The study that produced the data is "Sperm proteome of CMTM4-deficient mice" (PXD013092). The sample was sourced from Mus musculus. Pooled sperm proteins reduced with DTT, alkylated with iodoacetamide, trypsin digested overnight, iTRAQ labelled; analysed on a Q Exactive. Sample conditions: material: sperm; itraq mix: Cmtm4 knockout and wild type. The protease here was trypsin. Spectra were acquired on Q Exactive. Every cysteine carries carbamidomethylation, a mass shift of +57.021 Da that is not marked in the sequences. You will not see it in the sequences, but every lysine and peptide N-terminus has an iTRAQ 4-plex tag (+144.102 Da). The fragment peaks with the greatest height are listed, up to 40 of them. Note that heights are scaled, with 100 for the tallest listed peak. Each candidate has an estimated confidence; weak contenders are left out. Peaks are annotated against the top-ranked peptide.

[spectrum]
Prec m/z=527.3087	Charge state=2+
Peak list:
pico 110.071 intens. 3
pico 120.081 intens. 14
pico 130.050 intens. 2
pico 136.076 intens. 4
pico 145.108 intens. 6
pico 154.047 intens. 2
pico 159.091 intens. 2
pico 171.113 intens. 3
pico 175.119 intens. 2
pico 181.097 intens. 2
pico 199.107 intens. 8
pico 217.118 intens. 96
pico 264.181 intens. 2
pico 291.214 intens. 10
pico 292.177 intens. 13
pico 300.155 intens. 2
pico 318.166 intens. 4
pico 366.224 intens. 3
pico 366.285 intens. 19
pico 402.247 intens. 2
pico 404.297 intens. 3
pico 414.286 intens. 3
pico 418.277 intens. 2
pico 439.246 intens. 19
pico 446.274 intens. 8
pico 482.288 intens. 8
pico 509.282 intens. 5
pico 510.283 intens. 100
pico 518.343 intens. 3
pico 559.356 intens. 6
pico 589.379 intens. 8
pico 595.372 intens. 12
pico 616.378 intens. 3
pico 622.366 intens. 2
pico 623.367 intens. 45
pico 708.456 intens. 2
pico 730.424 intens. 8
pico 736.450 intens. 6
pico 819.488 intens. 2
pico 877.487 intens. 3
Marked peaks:
217.118,y2
318.166,y3
292.177,b1
439.246,b2
510.283,b3
623.367,b4
736.450,b5
199.107,y2-H2O
300.155,y3-H2O
819.488,b6-H2O
264.181,a1
482.288,a3
595.372,a4
708.456,a5
120.081,imm F
145.108,tag ion
Assignment: FFALLTPT (99%)
Chemical formula: C50[13C]3H80N9[15N]O12 | Monoisotopic mass: 1052.6028 Da | Share of listed intensity explained: 76% | Bond coverage: 6 of 7 | Protein: Acrosin-binding protein (Acrbp, Q3V140) | Protein's organism: Mus musculus | Measured neutral mass: 1052.603 Da